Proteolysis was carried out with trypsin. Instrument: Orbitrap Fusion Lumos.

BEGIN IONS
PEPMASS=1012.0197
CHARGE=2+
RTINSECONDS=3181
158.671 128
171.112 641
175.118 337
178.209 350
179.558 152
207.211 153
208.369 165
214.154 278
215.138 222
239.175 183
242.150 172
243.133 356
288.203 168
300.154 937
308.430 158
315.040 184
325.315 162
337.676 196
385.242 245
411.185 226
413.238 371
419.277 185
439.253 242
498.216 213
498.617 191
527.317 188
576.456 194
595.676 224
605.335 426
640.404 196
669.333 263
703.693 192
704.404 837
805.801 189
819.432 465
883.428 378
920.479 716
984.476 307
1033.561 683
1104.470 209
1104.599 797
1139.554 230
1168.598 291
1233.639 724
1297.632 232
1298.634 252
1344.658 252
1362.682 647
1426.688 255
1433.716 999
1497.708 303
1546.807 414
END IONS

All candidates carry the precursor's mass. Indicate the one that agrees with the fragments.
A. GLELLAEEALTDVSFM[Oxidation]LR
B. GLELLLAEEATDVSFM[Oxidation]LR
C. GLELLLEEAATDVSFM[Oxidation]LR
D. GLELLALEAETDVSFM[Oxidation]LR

A (GLELLAEEALTDVSFM[Oxidation]LR).

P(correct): 99%
Fragment ions:
1433.716 y13-CH4SO
300.154 b3
704.404 y6-CH4SO
1104.599 y10-CH4SO
1233.639 y11-CH4SO
920.479 y8-CH4SO
1033.561 y9-CH4SO
1362.682 y12-CH4SO
171.112 b2
819.432 y7-CH4SO
605.335 y5-CH4SO
1546.807 y14-CH4SO
883.428 y7
413.238 b4
175.118 y1
984.476 y8
1497.708 y13
1168.598 y10
669.333 y5
1426.688 y12
1298.634 y11+i
385.242 a4
1297.632 y11
288.203 y2